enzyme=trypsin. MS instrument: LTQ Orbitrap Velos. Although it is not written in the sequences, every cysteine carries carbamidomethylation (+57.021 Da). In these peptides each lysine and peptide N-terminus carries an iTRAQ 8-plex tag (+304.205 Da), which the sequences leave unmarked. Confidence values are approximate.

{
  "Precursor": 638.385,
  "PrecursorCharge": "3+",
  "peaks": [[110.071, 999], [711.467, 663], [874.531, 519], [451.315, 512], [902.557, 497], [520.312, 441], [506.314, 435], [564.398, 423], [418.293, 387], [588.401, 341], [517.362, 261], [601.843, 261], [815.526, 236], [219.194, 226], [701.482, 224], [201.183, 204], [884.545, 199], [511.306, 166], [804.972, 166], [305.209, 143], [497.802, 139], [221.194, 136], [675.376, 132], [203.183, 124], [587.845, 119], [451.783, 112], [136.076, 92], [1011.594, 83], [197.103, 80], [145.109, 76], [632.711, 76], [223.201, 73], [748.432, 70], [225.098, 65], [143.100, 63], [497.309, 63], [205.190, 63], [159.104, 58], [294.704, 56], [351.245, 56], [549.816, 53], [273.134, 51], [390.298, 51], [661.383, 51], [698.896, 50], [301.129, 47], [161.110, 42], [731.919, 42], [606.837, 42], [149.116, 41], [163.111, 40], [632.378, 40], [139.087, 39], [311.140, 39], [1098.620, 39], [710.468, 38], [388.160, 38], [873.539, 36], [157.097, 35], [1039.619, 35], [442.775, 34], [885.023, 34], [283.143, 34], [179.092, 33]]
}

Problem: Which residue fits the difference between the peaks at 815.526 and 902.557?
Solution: The interval measures 87.031 and matches serine (S), residue mass 87.032.

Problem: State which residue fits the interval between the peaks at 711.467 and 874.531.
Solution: The residue mass of tyrosine (Y) is 163.063, which matches the gap of 163.064.

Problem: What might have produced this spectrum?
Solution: IVALNSHYFLK (confident)

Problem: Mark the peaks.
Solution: 110.071 = Imm-H | 136.076 = Imm-Y | 197.103 = internal-SH-CO | 225.098 = internal-SH | 273.134 = internal-HY-CO | 283.143 = internal-YF-CO | 301.129 = internal-HY | 305.209 = whole tag | 311.140 = internal-YF | 388.160 = internal-SHY | 390.298 = a1 | 418.293 = b1 | 451.315 = y1 | 511.306 = b7-H2O²⁺ | 517.362 = b2 | 520.312 = b7²⁺ | 549.816 = y6²⁺ | 564.398 = y2 | 588.401 = b3 | 601.843 = b8²⁺ | 606.837 = y7²⁺ | 632.378 = precursor-H2O³⁺ | 632.711 = precursor-NH3³⁺ | 675.376 = b9²⁺ | 698.896 = y9²⁺ | 701.482 = b4 | 711.467 = y3 | 731.919 = b10²⁺ | 748.432 = y10²⁺ | 815.526 = b5 | 874.531 = y4 | 884.545 = b6-H2O | 902.557 = b6 | 1011.594 = y5 | 1039.619 = b7 | 1098.620 = y6